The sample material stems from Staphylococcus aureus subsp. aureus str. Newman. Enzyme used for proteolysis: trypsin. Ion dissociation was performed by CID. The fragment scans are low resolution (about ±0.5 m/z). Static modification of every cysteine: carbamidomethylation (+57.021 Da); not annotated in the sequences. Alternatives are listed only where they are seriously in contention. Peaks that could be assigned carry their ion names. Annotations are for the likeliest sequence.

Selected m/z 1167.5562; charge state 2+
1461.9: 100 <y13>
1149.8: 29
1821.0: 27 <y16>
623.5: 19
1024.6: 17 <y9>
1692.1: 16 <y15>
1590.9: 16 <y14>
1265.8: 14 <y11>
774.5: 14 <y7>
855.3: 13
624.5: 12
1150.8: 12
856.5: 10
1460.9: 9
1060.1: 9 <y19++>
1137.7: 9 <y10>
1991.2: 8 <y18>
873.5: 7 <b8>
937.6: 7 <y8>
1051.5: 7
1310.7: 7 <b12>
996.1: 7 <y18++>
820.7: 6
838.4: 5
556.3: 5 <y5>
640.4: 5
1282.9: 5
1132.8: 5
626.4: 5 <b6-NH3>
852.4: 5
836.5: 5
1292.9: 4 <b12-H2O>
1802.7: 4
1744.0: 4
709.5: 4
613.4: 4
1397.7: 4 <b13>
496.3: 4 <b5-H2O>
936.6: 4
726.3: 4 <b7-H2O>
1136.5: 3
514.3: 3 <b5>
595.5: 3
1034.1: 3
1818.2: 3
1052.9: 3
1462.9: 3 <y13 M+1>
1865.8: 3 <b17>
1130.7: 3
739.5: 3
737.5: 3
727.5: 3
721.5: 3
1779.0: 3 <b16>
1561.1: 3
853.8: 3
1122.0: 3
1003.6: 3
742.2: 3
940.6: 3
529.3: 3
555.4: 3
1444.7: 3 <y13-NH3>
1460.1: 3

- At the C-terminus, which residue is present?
  K = lysine.

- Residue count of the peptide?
  Residue count: 21.

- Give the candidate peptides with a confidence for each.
  NTQGIETEPVQLSYSMSAQDK(+8.01) - very high

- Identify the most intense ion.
  Ion y13 is the peak at m/z 1461.9: the last 13 residues (PVQLSYSMSAQDK), charge 1+.

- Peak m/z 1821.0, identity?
  The peak at m/z 1821.0 comes from y16, that is, the last 16 residues (ETEPVQLSYSMSAQDK), charge 1+.